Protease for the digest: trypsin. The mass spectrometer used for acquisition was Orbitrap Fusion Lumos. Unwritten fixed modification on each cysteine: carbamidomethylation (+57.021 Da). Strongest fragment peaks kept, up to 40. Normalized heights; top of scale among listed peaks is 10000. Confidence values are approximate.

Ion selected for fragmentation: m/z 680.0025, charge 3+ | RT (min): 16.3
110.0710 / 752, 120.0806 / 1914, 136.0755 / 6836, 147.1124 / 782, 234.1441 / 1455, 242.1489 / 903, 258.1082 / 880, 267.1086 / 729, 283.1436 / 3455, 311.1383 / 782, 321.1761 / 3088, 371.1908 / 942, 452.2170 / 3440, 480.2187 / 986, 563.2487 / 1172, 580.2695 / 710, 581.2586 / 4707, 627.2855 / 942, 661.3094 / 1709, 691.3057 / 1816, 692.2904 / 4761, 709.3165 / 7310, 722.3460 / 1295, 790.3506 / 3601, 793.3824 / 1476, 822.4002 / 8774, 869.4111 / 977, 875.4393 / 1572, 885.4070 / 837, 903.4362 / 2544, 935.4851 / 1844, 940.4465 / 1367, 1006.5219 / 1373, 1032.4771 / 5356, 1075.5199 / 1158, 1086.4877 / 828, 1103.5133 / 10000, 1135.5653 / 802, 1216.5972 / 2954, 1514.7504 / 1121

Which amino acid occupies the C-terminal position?
Lysine, symbol K.

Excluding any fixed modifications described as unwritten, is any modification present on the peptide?
No modifications to list.

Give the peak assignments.
y1 147.1124; y2 234.1441; y3 321.1761; y4 452.2170; y5 581.2586; y6 709.3165; y7 822.4002; y8 935.4851; y9 1006.5219; y10 1135.5653; y13 1514.7504; b2 311.1383; b5 661.3094; b6 790.3506; b7 903.4362; b8 1032.4771; b9 1103.5133; b10 1216.5972; y5-H2O 563.2487; y6-H2O 691.3057; y6-NH3 692.2904; b9-NH3 1086.4877; a2 283.1436; a7 875.4393; a9 1075.5199; internal-LQ 242.1489; internal-QE 258.1082; internal-HE 267.1086; internal-LQE 371.1908; internal-NVHE 480.2187; immonium H 110.0710; immonium F 120.0806; immonium Y 136.0755

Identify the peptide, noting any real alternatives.
1. YFNVHELEALLQEMSSK (prob. 99%)

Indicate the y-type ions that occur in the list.
y1, y2, y3, y4, y5, y6, y7, y8, y9, y10 and y13.

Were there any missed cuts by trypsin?
Missed cleavages: none.

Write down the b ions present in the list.
b2, b5, b6, b7, b8, b9 and b10.